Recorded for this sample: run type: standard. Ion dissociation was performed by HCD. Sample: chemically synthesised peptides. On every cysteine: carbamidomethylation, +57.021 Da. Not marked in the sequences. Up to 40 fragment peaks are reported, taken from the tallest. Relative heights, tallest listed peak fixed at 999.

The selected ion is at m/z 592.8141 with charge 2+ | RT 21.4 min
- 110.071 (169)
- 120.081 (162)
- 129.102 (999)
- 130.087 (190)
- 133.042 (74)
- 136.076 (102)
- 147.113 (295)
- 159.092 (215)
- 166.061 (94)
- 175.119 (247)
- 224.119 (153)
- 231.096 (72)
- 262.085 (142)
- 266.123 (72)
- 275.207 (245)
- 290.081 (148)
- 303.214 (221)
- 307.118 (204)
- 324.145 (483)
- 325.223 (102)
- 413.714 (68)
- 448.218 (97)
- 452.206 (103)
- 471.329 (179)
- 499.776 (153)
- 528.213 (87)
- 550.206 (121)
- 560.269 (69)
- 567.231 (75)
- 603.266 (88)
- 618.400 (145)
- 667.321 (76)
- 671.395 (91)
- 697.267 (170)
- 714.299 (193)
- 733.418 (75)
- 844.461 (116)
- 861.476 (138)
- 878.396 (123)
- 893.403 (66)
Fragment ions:
110.07: immonium H
120.08: immonium F
129.10: y1-H2O
130.09: y1-NH3
147.11: y1
159.09: immonium W
266.12: HQ internal
275.21: y2
324.15: b2
325.22: PVK internal
452.21: b3
471.33: y4
499.78: y8^2
550.21: b4-NH3
567.23: b4
618.40: y5
697.27: b5-NH3
714.30: b5
733.42: y6
844.46: y7-NH3
861.48: y7
893.40: b7-NH3
Best candidate: WHQDFPVKK 0.99
Modifications: none
Molecular formula: C57H81N15O13
Backbone bonds with an ion: 7 of 8